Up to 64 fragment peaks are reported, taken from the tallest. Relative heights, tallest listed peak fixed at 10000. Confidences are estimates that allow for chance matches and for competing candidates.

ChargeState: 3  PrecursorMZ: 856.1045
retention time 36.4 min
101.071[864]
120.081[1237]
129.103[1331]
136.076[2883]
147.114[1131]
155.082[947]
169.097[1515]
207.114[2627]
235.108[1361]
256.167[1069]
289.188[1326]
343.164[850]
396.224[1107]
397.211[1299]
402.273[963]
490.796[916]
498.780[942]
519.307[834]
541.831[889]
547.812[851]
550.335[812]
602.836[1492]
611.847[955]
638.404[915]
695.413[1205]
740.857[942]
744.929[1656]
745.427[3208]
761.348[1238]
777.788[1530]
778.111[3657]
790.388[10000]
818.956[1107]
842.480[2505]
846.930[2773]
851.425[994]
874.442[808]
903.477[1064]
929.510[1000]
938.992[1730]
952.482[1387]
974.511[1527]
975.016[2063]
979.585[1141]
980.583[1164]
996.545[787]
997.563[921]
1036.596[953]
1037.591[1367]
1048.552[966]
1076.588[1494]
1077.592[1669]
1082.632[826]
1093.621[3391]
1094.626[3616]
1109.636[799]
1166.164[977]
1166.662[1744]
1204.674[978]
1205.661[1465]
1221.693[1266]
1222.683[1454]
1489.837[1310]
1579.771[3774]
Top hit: IGGDEFAALLPGTDEKTGEDIVYR, probability 0.90
Modifications: none | Molecular formula: C113H176N28O40 | Calculated mass: 2565.2599 Da | Error: +12.4 ppm | Intensity explained: 34% | Bond coverage: 9 of 23 | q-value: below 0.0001
Peak annotations:
y14 2+	790.39
y14	1579.77
immonium Y	136.08
y15 2+	846.93
y18 2+ M+1	975.02
y17 2+	938.99
y18 2+	974.51
y8	952.48
b8	761.35
immonium F	120.08
internal AAL	256.17
y16 2+	903.48
y7	851.43
b4	343.16
y4	550.34
b9	874.44

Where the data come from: The origin of the sample is Desulfofundulus sp. TPOSR. Conditions of this sample: strain: TPOSR (DSM 110707); genome: GCF_011393055.1; material: cells; treatment: lactate (20 mM) as electron donor; time: mid-exponential phase. Digest: trypsin. The fragmentation method was HCD, and the measurements were made on Orbitrap Exploris 480.